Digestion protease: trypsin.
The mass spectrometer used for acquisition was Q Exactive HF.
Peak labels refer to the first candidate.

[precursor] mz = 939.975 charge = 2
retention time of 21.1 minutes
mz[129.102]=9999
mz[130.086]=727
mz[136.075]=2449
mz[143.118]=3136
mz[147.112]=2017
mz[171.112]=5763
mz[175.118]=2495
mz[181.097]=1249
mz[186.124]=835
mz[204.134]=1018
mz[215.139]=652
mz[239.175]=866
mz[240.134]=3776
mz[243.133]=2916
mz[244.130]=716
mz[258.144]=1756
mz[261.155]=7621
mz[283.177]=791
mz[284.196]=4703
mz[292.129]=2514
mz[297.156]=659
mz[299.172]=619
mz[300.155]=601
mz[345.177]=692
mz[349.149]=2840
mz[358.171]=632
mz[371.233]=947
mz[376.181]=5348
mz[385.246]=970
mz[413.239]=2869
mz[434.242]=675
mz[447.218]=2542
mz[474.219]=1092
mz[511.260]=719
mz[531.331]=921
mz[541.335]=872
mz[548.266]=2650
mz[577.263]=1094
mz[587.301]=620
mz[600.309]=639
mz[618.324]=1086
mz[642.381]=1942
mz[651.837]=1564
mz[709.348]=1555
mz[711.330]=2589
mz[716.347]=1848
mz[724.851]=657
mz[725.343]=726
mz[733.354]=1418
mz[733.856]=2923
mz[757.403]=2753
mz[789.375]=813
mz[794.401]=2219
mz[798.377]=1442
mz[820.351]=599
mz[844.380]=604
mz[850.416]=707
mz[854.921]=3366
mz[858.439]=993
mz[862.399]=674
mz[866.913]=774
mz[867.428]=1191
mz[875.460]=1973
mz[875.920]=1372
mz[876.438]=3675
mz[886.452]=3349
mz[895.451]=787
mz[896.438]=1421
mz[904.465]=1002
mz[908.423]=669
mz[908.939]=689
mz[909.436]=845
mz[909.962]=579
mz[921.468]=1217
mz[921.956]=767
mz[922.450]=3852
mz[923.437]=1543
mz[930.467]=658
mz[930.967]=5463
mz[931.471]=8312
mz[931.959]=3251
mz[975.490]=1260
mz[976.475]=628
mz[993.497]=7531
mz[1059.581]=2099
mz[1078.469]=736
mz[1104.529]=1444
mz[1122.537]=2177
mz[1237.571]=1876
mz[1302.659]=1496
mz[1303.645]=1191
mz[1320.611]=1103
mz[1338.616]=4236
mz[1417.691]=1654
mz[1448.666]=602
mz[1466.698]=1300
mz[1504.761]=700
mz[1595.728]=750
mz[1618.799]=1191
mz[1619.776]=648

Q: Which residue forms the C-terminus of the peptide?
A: That is lysine (K).

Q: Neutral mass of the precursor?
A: 1877.935 Da, i.e. (m/z − 1.00728) × 2.

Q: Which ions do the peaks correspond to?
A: 129.102: y1-H2O; 130.086: y1-NH3; 136.075: immonium Y; 143.118: a2; 147.112: y1; 171.112: b2; 186.124: y2-H2O; 204.134: y2; 215.139: internal LE-CO; 240.134: internal EK-H2O; 243.133: internal LE; 244.130: y3-NH3; 258.144: internal EK; 261.155: y3; 283.177: internal PGK; 284.196: b3; 345.177: internal KTD; 358.171: y4-H2O; 376.181: y4; 385.246: a4; 413.239: b4; 447.218: y5; 474.219: internal EKTD; 541.335: b5; 548.266: y6; 618.324: internal PGKYTA; 642.381: b6; 711.330: y7; 724.851: y14-H2O^2; 725.343: y14-NH3^2; 733.856: y14^2; 757.403: b7; 789.375: y15-H2O^2; 798.377: y15^2; 854.921: y16^2; 866.913: b17^2; 886.452: b8; 895.451: y17-H2O^2; 896.438: y9; 904.465: y17^2; 930.967: precursor-H2O^2; 931.471: precursor-NH3^2; 975.490: y10-H2O; 976.475: y10-NH3; 993.497: y10; 1104.529: y11-H2O; 1122.537: y11; 1237.571: y12; 1320.611: y13-H2O; 1338.616: y13; 1466.698: y14; 1618.799: b15

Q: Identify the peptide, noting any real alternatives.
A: AVLEKTDEPGKYTADGGK - 0.99

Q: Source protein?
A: Lipocalin-1 (LCN1, P31025), residues 84 to 101.